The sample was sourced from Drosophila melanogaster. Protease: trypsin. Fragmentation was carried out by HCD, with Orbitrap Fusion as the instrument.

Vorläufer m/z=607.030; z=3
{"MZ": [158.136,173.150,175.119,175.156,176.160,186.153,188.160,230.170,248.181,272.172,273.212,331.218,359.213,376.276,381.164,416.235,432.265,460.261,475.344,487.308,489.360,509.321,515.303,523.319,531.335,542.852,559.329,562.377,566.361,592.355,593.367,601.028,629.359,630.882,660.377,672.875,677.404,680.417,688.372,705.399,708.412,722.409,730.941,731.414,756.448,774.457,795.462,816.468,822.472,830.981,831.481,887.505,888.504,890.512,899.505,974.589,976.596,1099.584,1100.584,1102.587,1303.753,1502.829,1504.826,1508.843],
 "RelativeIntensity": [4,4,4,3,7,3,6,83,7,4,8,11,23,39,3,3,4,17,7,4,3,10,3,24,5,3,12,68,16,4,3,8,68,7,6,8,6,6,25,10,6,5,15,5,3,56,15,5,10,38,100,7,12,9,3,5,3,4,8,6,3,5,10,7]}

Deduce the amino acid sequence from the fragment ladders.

Precursor record: m/z 607.030 | charge 3+ | neutral mass 1818.068 Da.

y series read C-terminus first; origin at water plus a proton (19.018):
y1 376.276: +357.258 = K(+229.16)
y2 475.344: +99.068 = V
y3 562.377: +87.033 = S
y4 677.404: +115.027 = D
y5 774.457: +97.053 = P
Difference between MH+ and the last y ion: 1044.62 = an unread stretch

From a start of one proton (1.007), the b ions read from the N-terminal end:
b1 359.213: +358.206 = E with the terminal +229.16
b2 460.261: +101.048 = T
b3 559.329: +99.068 = V
b4 688.372: +129.043 = E

Across the two ladders, b 688.372 to the complement of y 774.457: 357.25 = K(+229.16)

The peptide assignment is (tmt)-ETVEK(tmt)PDSVK(tmt), for which the calculated mass is 1818.071 Da.

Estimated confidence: very strong, 99%
Peak labels: y1 = 376.276; y2 = 475.344; y3 = 562.377; y4 = 677.404; y5 = 774.457; y6++ = 566.361; y7++ = 630.882; y8++ = 680.417; y9++ = 730.941; b1 = 359.213; b2 = 460.261; b3 = 559.329; b4 = 688.372; b5++ = 523.319; b7++ = 629.359; b8++ = 672.875; b9++ = 722.409; y4-NH3 = 660.377; y5-H2O = 756.448; a1 = 331.218; a2 = 432.265; a3 = 531.335; parent-H2O+++ = 601.028; internal-EK(tmt) = 487.308; intact tag = 230.170